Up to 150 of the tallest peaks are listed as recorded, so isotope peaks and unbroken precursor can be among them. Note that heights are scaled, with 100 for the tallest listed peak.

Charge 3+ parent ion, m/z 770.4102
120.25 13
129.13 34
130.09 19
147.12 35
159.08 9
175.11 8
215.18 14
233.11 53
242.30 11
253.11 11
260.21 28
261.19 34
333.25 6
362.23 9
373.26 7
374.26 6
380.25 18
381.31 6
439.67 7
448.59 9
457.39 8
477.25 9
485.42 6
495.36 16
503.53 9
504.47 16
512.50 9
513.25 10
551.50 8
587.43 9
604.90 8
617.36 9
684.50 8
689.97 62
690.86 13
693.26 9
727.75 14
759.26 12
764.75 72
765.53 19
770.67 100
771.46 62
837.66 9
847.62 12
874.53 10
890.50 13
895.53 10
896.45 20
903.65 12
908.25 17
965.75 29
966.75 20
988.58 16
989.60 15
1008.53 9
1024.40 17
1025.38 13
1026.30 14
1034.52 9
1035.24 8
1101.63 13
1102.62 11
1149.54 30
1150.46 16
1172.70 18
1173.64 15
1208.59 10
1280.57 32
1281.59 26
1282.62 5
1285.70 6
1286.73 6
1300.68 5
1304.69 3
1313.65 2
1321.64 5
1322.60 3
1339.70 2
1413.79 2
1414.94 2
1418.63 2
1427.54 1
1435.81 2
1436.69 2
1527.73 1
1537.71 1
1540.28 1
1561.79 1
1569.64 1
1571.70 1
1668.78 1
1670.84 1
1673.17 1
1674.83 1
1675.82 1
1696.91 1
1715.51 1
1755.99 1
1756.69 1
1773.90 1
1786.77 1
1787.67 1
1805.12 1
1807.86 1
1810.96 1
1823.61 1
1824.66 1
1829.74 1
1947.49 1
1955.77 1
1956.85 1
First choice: ELHDSEGQQLALNKEIMILK 0.99
Mods: none; Chemical formula: C100H169N27O33S; Precursor error: -0.4 ppm; Share of listed intensity explained: 46%; Backbone bonds with an ion: 15 of 19; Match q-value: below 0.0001; Protein match: Serine/threonine-protein kinase MRCK alpha (CDC42BPA, Q5VT25); Residues: 721-740; Neutral mass: 2308.209 Da
Fragment assignments:
ion	m/z
y1-H2O	129.13
y1	147.12
a2	215.18
y2	260.21
b3-H2O	362.23
y3	373.26
b3	380.25
b3 isotope	381.31
b4-H2O	477.25
y4	504.47
y9²⁺	551.50
b11²⁺	604.90
y5	617.36
y18³⁺	689.97
b6-H2O	693.26
y19³⁺	727.75
p-H2O³⁺	764.75
y7	874.53
b8	896.45
b16²⁺	903.65
y16²⁺	908.25
y17²⁺	965.75
y8	988.58
b9	1024.40
b9 isotope	1025.38
y18²⁺	1034.52
y9	1101.63
y9 isotope	1102.62
y10	1172.70
y10 isotope	1173.64
b11	1208.59
y11	1285.70
y11 isotope	1286.73
b12-NH3	1304.69
b12	1321.64
b12 isotope	1322.60
y12	1413.79
y12 isotope	1414.94
b13-NH3	1418.63
b13	1435.81
b13 isotope	1436.69

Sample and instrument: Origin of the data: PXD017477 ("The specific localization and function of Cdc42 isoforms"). Sample: Homo sapiens. The sample: strain: HEK; material: cell lysate; extract: GFP-Trap immunoprecipitation, on-bead trypsin/LysC digest; time: 2 days after transfection. Enzyme used for proteolysis: trypsin. Instrument = Orbitrap Fusion; fragmentation = HCD. Fragments were measured at unit resolution, so match them within 0.5 m/z.